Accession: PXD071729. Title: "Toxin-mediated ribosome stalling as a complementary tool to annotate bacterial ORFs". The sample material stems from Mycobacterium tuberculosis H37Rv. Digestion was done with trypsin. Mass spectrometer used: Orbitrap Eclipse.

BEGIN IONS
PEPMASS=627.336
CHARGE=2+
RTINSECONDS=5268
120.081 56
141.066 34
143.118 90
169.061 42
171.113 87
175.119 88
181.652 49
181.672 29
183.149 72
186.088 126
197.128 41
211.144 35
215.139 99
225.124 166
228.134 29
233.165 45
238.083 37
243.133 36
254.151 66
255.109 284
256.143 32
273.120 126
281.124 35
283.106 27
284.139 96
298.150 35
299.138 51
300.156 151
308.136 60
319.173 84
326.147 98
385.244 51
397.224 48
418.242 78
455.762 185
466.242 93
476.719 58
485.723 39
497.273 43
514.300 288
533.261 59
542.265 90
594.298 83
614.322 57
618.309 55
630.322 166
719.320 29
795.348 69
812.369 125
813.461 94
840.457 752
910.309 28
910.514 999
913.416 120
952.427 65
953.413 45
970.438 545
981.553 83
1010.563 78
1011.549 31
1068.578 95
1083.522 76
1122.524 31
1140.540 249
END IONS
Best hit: ANSAPWLPIER, 0.99
Modifications: none | Cleavages seen: 6 of 10 | From protein: Conserved protein (Rv3013, O53260) | Location: 145-155 | Organism: Mycobacterium tuberculosis | Observed mass: 1252.657 Da
Ion assignments: [(169.061, "b2-NH3"), (175.119, "y1"), (186.088, "b2"), (255.109, "b3-H2O"), (273.120, "b3"), (326.147, "b4-H2O"), (397.224, "internal PWL"), (455.762, "y7^2"), (497.273, "y4-NH3"), (514.300, "y4"), (813.461, "y6"), (910.514, "y7"), (981.553, "y8"), (1068.578, "y9")]
Likely interfering peptide: ELGLPLPDAATR, 2+, precursor 626.85. Ions: b2 243.133, b3 300.156, y4 418.242, y6 630.322, y8 840.457, y10 1010.563